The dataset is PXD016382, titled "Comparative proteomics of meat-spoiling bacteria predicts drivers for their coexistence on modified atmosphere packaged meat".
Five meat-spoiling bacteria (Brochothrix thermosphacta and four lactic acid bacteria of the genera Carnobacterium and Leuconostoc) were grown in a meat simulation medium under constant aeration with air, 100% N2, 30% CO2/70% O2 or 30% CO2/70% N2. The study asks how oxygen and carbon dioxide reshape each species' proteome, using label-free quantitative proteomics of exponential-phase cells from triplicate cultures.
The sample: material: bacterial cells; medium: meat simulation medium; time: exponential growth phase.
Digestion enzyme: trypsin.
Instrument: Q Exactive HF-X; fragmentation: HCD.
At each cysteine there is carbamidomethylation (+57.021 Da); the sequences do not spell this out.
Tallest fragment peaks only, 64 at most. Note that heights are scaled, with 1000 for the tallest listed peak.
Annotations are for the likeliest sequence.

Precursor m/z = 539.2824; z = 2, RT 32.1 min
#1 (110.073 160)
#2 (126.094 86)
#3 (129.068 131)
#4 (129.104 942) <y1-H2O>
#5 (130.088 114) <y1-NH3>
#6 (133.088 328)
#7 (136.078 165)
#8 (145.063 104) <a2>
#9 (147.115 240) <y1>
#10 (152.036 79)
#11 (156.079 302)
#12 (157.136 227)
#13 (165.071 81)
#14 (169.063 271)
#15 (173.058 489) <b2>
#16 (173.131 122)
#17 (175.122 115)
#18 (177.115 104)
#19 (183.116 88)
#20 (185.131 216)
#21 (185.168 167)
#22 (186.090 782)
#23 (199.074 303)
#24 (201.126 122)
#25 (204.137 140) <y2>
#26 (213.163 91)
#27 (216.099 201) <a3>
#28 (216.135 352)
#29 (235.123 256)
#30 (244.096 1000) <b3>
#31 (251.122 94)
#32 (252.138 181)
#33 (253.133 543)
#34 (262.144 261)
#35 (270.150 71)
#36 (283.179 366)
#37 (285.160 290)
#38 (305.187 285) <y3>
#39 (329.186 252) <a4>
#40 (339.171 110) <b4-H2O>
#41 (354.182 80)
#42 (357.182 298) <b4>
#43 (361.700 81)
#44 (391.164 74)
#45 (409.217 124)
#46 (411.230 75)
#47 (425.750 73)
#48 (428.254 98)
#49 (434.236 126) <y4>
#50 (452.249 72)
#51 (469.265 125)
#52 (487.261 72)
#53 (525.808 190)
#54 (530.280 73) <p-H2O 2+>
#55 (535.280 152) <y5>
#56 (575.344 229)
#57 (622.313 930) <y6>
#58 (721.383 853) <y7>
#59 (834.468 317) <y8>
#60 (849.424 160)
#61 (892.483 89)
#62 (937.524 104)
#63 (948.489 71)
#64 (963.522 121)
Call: N[Deamidated]GALVSTETGK
Posterior probability: 98%
Other contenders: n/a
Molecular formula: C44H76N12O19; Calculated monoisotopic mass: 1076.5350 Da; Error: +14.2 ppm; Explained intensity: 45%; Bonds covered: 9 of 10; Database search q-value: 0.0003; Order taken from the database: N1-G2